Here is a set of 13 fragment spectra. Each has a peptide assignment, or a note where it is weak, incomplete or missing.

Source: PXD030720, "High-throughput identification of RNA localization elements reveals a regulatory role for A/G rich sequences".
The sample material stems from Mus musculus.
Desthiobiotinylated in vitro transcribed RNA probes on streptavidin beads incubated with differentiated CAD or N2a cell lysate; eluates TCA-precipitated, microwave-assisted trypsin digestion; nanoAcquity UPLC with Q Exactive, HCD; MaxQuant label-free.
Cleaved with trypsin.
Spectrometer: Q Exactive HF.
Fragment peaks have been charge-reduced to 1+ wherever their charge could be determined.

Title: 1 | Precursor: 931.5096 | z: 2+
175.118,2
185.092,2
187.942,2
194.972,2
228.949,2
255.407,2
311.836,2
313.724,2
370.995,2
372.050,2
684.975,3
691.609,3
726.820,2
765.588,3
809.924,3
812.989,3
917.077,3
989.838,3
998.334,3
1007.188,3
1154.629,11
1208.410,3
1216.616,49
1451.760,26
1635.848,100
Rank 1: LLPSPSNPSAQELPQKR (toss-up, 60%)
Peak identities:
  175.118 y1
  1451.760 y13
  1635.848 y15
  809.924 y15-NH3^2
  185.092 PS internal

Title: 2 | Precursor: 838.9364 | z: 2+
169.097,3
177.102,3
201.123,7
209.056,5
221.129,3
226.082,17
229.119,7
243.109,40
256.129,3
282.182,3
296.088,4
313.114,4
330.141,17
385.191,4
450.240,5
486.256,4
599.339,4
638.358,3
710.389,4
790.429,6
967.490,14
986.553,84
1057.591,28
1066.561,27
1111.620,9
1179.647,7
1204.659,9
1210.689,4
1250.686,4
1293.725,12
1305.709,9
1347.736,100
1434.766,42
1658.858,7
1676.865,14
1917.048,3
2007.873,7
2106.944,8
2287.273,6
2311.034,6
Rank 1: NQSPAIVQEFLTAMK (near certain, 99%)
Formula: C74H121N19O23S
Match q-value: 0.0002
Peak identities:
  450.240 y4
  1066.561 y9
  1179.647 y10
  1250.686 y11
  1347.736 y12
  1434.766 y13
  243.109 b2
  330.141 b3
  710.389 b7
  967.490 b9
  226.082 b2-NH3
  313.114 b3-NH3
  1676.865 precursor
  169.097 PA internal
  256.129 SPA internal
  282.182 PAI internal

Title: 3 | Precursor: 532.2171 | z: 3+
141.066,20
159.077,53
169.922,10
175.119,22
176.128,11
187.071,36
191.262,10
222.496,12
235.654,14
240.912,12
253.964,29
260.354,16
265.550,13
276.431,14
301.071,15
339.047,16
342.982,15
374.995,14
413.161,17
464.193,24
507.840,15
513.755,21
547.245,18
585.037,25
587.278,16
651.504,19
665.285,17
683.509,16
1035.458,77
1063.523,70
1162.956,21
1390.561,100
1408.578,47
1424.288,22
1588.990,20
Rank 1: GEEEDHVDHDQER (very likely, 90%)
Formula: C62H91N21O29
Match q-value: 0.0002
Peak identities:
  175.119 y1
  547.245 y4
  1035.458 y8
  1408.578 y11
  187.071 b2
  1390.561 y11-H2O
  159.077 a2

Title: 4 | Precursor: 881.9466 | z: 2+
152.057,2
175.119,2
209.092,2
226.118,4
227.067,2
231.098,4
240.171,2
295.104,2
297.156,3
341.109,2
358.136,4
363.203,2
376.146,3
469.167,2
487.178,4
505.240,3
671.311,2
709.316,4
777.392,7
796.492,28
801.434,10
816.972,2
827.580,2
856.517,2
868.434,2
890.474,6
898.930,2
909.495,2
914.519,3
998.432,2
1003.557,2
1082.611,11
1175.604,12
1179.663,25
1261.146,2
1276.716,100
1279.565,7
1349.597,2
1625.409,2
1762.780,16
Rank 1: EDGGQPPPALPSEDLLK (very likely, 90%)
Formula: C77H123N19O28
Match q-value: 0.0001
Peak identities:
  801.434 y7
  914.519 y8
  1082.611 y10
  1179.663 y11
  1276.716 y12
  487.178 b5
  227.067 b2-H2O
  341.109 b4-H2O
  469.167 b5-H2O
  226.118 QP internal
  358.136 DGGQ internal
  363.203 PPPA internal

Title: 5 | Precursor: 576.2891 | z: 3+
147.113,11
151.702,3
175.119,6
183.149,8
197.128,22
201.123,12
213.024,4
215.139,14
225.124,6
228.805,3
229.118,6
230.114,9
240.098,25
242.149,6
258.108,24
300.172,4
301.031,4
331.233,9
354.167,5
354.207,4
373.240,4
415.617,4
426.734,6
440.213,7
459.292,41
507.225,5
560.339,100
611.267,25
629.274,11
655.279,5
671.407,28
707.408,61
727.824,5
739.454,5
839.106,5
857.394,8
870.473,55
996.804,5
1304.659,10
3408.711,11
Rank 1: ELEQEVEYFTGALAK (near certain, 99%)
Formula: C78H119N17O27
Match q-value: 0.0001
Peak identities:
  147.113 y1
  331.233 y3
  459.292 y5
  560.339 y6
  707.408 y7
  354.207 y7^2
  870.473 y8
  629.274 b5
  857.394 b7
  201.123 y2-NH3
  426.734 y8-H2O^2
  225.124 b2-H2O
  354.167 b3-H2O
  611.267 b5-H2O
  215.139 a2
  229.118 EV internal
  230.114 TGA internal
  240.098 EQ-H2O internal
  242.149 GAL internal
  258.108 EQ internal

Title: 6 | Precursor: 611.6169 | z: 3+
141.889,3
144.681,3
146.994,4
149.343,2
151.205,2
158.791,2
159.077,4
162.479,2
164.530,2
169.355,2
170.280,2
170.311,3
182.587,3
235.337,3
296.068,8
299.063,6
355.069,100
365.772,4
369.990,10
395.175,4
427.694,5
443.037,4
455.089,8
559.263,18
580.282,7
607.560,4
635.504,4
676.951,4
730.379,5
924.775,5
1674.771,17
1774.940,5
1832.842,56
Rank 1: GTENGVNGTVTSNGADSPR (toss-up, 60%)
Peak identities:
  1674.771 y17
  159.077 b2
  1832.842 precursor

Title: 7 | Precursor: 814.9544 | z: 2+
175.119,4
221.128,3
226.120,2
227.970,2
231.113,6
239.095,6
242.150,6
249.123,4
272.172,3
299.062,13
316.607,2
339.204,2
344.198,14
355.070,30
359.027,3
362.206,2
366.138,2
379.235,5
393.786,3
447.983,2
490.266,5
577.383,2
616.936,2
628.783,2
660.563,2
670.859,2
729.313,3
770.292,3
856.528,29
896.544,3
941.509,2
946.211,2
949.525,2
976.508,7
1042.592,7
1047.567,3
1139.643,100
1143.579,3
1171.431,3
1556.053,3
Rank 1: FTLQPGEPSTGLLIR (very likely, 90%)
Formula: C74H121N19O22
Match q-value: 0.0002
Peak identities:
  175.119 y1
  856.528 y8
  1042.592 y10
  1139.643 y11
  249.123 b2
  362.206 b3
  490.266 b4
  231.113 b2-H2O
  344.198 b3-H2O
  221.128 a2
  226.120 QP internal
  242.150 LQ internal
  339.204 LQP internal

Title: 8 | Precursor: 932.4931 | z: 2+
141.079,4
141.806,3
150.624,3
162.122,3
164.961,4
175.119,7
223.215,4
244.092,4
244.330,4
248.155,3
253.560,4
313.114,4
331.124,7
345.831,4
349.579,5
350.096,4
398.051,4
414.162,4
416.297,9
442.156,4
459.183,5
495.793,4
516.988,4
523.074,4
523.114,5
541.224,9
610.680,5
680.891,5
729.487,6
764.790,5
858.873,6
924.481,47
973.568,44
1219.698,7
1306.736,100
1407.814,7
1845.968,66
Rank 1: QSDQVSFVSLIEDLKR (very likely, 90%)
Formula: C81H134N22O28
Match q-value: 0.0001
Peak identities:
  175.119 y1
  416.297 y3
  973.568 y8
  1219.698 y10
  1306.736 y11
  331.124 b3
  459.183 b4
  313.114 b3-H2O
  442.156 b4-NH3
  541.224 b5-NH3
  244.092 DQ internal

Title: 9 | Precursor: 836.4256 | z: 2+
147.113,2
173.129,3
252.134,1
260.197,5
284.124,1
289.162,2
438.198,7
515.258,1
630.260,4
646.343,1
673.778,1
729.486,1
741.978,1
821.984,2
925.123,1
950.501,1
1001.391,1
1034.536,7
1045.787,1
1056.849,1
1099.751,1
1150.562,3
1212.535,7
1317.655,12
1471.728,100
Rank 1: SIPGPADSSTLAAEDLK (very likely, 90%)
Formula: C71H118N18O28
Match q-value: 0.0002
Peak identities:
  147.113 y1
  260.197 y2
  646.343 y6
  1034.536 y10
  1317.655 y13
  1471.728 y15
  173.129 a2
  252.134 PGP internal
  284.124 PAD internal
  438.198 PGPAD internal

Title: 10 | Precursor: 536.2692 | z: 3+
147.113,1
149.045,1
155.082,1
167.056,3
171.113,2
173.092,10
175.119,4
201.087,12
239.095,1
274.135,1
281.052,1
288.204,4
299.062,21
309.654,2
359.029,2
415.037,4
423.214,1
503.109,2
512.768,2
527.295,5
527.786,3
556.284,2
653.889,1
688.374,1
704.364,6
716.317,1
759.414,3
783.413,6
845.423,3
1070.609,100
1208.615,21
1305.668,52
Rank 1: AETPPSHQAGTQLNR (near certain, 99%)
Formula: C66H107N23O24
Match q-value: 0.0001
Peak identities:
  175.119 y1
  688.374 y6
  759.414 y7
  512.768 y9^2
  556.284 y10^2
  1208.615 y11
  1305.668 y12
  201.087 b2
  173.092 a2

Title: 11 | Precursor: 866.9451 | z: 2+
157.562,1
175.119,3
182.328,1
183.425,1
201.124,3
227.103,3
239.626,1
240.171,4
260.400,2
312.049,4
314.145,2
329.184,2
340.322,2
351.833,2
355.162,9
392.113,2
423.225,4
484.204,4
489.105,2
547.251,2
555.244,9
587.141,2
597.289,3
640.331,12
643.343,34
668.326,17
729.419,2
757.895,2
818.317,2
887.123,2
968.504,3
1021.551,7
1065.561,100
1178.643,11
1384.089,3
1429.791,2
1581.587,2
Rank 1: APEQELPPLDPEEIR (very likely, 90%)
Formula: C76H121N19O27
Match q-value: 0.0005
Peak identities:
  175.119 y1
  643.343 y5
  968.504 y8
  1065.561 y9
  1178.643 y10
  555.244 b5
  668.326 b6
  640.331 a6
  227.103 PE internal
  355.162 PEQ internal
  423.225 PPLD internal
  484.204 PEQE internal
  597.289 PEQEL internal

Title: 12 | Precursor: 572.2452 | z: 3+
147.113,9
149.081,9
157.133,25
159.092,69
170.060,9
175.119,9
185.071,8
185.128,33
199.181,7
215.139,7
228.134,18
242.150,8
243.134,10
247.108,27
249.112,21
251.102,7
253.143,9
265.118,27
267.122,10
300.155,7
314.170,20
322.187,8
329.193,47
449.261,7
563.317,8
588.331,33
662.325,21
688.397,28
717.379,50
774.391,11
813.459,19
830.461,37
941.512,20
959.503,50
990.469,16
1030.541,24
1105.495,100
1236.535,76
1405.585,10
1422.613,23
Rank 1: EYWMDSEGEMKPGR (near certain, 99%)
Formula: C73H107N19O25S2
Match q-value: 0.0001
Peak identities:
  175.119 y1
  329.193 y3
  588.331 y5
  717.379 y6
  774.391 y7
  990.469 y9
  1105.495 y10
  1236.535 y11
  1422.613 y12
  1405.585 y12-NH3
  265.118 a2
  159.092 W immonium

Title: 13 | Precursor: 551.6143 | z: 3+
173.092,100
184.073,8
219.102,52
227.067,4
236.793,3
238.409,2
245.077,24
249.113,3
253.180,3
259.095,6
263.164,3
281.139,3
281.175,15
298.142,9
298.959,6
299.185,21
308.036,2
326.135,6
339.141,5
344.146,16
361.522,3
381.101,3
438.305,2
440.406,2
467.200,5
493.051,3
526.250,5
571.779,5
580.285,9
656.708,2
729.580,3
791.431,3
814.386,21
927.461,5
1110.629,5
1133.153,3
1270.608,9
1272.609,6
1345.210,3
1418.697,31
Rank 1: EDVLSFIQSHNPLGP (very likely, 90%)
Formula: C74H113N19O24
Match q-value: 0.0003
Peak identities:
  173.092 y2
  245.077 b2
  344.146 b3
  1270.608 b11
  227.067 b2-H2O
  326.135 b3-H2O
  526.250 b5-H2O
  339.141 SHN internal
  467.200 QSHN internal